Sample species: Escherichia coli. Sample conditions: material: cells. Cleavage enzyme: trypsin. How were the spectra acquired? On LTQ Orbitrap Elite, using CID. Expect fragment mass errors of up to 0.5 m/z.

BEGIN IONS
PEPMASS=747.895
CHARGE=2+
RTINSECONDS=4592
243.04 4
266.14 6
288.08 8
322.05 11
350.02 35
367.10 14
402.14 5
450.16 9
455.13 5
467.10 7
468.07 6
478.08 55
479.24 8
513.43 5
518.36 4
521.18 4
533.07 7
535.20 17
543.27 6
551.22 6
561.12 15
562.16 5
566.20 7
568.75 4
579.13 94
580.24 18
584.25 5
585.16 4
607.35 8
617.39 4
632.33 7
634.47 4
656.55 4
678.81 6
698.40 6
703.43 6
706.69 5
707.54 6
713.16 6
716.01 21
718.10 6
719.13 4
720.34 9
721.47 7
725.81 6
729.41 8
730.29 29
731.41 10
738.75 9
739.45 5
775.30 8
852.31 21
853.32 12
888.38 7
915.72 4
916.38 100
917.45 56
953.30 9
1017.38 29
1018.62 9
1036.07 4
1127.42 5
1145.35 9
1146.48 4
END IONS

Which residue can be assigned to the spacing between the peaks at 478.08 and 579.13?
Subtraction gives 101.05, which matches the residue mass of threonine (T) (101.05).

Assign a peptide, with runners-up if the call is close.
(pyro)-QTHQTPVIM(ox)LTAR (prob. 99%)

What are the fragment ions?
916.38 y8, 579.13 b5, 917.45 y8+i, 478.08 b4, 350.02 b3, 1017.38 y9 or b9-H2O, 580.24 b5+i, 561.12 b5-H2O, 322.05 a3, 738.75 parent-H2O²⁺, 720.34 y6, 479.24 b4+i, 775.30 b7, 607.35 y5, 888.38 b8, 551.22 a5, 1127.42 y10-H2O

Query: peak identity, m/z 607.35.
mz=607.35; ion=y5; description=the last 5 residues (MLTAR), charge 1+

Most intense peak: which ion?
The peak at m/z 916.38 is y8: the last 8 residues (PVIMLTAR), charge 1+.